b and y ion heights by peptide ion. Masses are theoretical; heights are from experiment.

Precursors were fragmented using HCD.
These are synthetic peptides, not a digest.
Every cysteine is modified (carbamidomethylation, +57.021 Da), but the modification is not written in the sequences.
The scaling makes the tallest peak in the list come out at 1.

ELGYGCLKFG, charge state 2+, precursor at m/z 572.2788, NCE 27
223.108(0.50) = y2
243.134(0.25) = b2
300.155(0.11) = b3
341.173(0.01) = y6(2+)
351.203(0.34) = y3
422.705(0.14) = y7(2+)
451.215(0.09) = y8(2+)
463.219(0.02) = b4
464.287(0.15) = y4
507.758(0.07) = y9(2+)
624.317(0.15) = y5
680.271(0.03) = b6
681.339(1.00) = y6
793.355(0.05) = b7
844.402(0.16) = y7
901.424(0.99) = y8
921.450(0.05) = b8
1014.508(0.03) = y9

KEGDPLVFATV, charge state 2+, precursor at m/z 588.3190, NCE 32
118.086(0.12) = y1
219.134(0.61) = y2
258.145(0.02) = b2
290.171(0.04) = y3
315.166(0.01) = b3
320.669(0.02) = b6(2+)
370.203(0.11) = b7(2+)
430.193(0.23) = b4
437.239(0.02) = y4
443.737(0.09) = b8(2+)
479.256(0.07) = b9(2+)
527.246(0.03) = b5
529.779(0.05) = b10(2+)
640.330(0.35) = b6
739.398(1.00) = b7
886.467(0.42) = b8
957.504(0.38) = b9
1058.552(0.07) = b10

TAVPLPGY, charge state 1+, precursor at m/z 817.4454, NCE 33
173.092(0.07) = b2
239.103(0.02) = y2
272.160(0.06) = b3
336.155(1.00) = y3
369.213(0.08) = b4
449.239(0.03) = y4
482.297(0.03) = b5
546.292(0.09) = y5
645.361(0.01) = y6

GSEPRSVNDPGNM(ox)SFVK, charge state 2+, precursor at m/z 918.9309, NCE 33
147.113(0.08) = y1
246.181(0.08) = y2
393.250(0.02) = y3
480.282(0.06) = y4
527.257(0.01) = b5
605.776(0.03) = b12(2+)
627.317(0.01) = y5
679.294(0.05) = b13(2+)
713.358(0.02) = b7
722.810(0.01) = b14(2+)
782.383(0.11) = y14(2+)
796.344(0.02) = b15(2+)
827.401(0.06) = b8
845.878(0.01) = b16(2+)
895.434(0.32) = y8
942.428(1.00) = b9
1096.502(0.02) = b11
1210.545(0.05) = b12
1444.612(0.01) = b14

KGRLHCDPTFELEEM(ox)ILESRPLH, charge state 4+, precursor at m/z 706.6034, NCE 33
156.077(1.00) = y1
269.161(0.06) = y2
296.688(0.11) = b5(2+)
305.177(0.05) = y5(2+)
342.225(0.03) = b3
366.214(0.15) = y3
369.698(0.03) = y6(2+)
376.703(0.10) = b6(2+)
434.216(0.85) = b7(2+)
447.884(0.03) = b11(3+)
455.309(0.02) = b4
482.743(0.05) = b8(2+)
522.315(0.07) = y4
528.593(0.02) = b13(3+)
533.267(0.16) = b9(2+)
556.300(0.04) = y9(2+)
571.607(0.02) = b14(3+)
592.368(0.09) = b5
606.801(0.16) = b10(2+)
609.347(0.38) = y5
620.619(0.01) = b15(3+)
620.821(0.02) = y10(2+)
652.996(0.02) = y16(3+)
658.313(0.02) = b16(3+)
671.322(0.50) = b11(2+)
685.343(0.04) = y11(2+)
727.864(0.31) = b12(2+)
738.389(0.56) = y6
741.885(0.03) = y12(2+)
792.385(0.30) = b13(2+)
806.406(0.02) = y13(2+)
851.473(0.50) = y7
856.907(0.28) = b14(2+)
867.425(0.31) = b7
879.940(0.02) = y14(2+)
890.112(0.01) = b22(3+)
930.424(0.14) = b15(2+)
964.557(0.15) = y8
978.990(0.03) = y16(2+)
986.966(0.03) = b16(2+)
1111.593(0.02) = y9
1240.635(0.01) = y10

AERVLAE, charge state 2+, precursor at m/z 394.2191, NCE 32
148.060(1.00) = y1
201.087(0.12) = b2
219.098(0.33) = y2
285.174(0.01) = b5(2+)
357.188(0.48) = b3
456.257(0.45) = b4
569.341(0.84) = b5
587.351(0.17) = y5
640.378(0.41) = b6
716.394(0.10) = y6

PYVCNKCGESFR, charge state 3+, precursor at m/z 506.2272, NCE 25
175.119(0.04) = y1
261.123(0.29) = b2
360.192(0.07) = b3
378.161(0.07) = y6(2+)
442.208(0.04) = y7(2+)
461.699(0.04) = b7(2+)
499.230(0.07) = y8(2+)
579.245(0.39) = y9(2+)
595.283(0.25) = y5
628.779(1.00) = y10(2+)
710.311(0.71) = y11(2+)
755.314(0.21) = y6
762.360(0.04) = b6

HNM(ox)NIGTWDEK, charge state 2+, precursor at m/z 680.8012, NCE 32
147.113(0.61) = y1
252.109(1.00) = b2
276.155(0.99) = y2
391.182(0.54) = y3
392.674(0.03) = b7(2+)
399.145(0.09) = b3
513.187(0.20) = b4
577.262(0.38) = y4
612.272(0.03) = y10(2+)
626.271(0.46) = b5
678.309(0.19) = y5
683.293(0.17) = b6
735.331(0.78) = y6
784.341(0.22) = b7
848.415(0.22) = y7
962.458(0.26) = y8
970.420(0.09) = b8
1085.447(0.44) = b9
1109.493(0.18) = y9
1214.490(0.13) = b10
1223.536(0.37) = y10

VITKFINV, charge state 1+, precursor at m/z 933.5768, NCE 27
213.160(0.12) = b2
232.129(0.06) = y2
314.207(0.12) = b3
442.302(0.34) = b4
589.371(1.00) = b5
620.377(0.27) = y5
702.455(0.86) = b6
721.424(0.31) = y6
816.498(0.25) = b7

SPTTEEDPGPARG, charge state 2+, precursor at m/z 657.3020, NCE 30
185.092(0.13) = b2
232.140(0.01) = y2
286.140(0.06) = b3
387.187(0.05) = b4
400.230(0.04) = y4
457.252(0.05) = y5
516.230(0.06) = b5
554.305(1.00) = y6
565.260(0.02) = y11(2+)
613.786(0.15) = y12(2+)
619.786(0.02) = b12(2+)
645.273(0.04) = b6
669.331(0.10) = y7
760.300(0.17) = b7
798.374(0.16) = y8
927.417(0.18) = y9
1028.464(0.22) = y10
1129.512(0.16) = y11

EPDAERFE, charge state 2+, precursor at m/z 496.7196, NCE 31
148.060(0.20) = y1
295.129(0.21) = y2
383.672(0.03) = y6(2+)
423.193(0.04) = b7(2+)
432.198(0.30) = y7(2+)
451.230(0.75) = y3
580.273(1.00) = y4
651.310(0.55) = y5
766.337(0.97) = y6
863.389(0.02) = y7

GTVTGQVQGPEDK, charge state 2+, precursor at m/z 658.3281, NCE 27
147.113(0.05) = y1
159.076(0.11) = b2
258.145(0.13) = b3
262.140(0.12) = y2
359.193(0.31) = b4
391.182(0.01) = y3
416.214(0.05) = b5
450.725(0.03) = y8(2+)
479.235(0.03) = y9(2+)
488.235(0.19) = y4
529.759(0.33) = y10(2+)
544.273(0.08) = b6
545.257(0.75) = y5
579.293(0.23) = y11(2+)
629.817(0.01) = y12(2+)
643.341(0.12) = b7
673.315(0.46) = y6
771.400(0.07) = b8
772.384(0.47) = y7
828.421(0.03) = b9
900.442(0.21) = y8
957.464(1.00) = y9
1054.516(0.02) = b11
1058.511(0.90) = y10
1157.580(0.10) = y11
1169.543(0.02) = b12

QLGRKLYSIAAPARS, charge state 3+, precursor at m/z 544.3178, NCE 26
215.624(0.08) = y4(2+)
430.241(0.62) = y4
501.278(0.54) = y5
530.319(0.23) = b9(2+)
565.838(0.15) = b10(2+)
572.315(1.00) = y6
601.356(0.08) = b11(2+)
685.399(0.15) = y7
695.402(0.15) = y13(2+)
772.431(0.15) = y8

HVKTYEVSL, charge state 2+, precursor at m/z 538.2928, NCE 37
110.071(0.79) = immonium H
132.102(0.71) = y1
219.134(1.00) = y2
237.135(0.74) = b2
315.174(0.05) = b5(2+)
365.230(0.12) = b3
379.695(0.12) = b6(2+)
429.229(0.11) = b7(2+)
466.277(0.09) = b4
472.745(0.06) = b8(2+)
629.341(0.06) = b5
758.383(0.38) = b6
839.451(0.11) = y7
857.452(0.10) = b7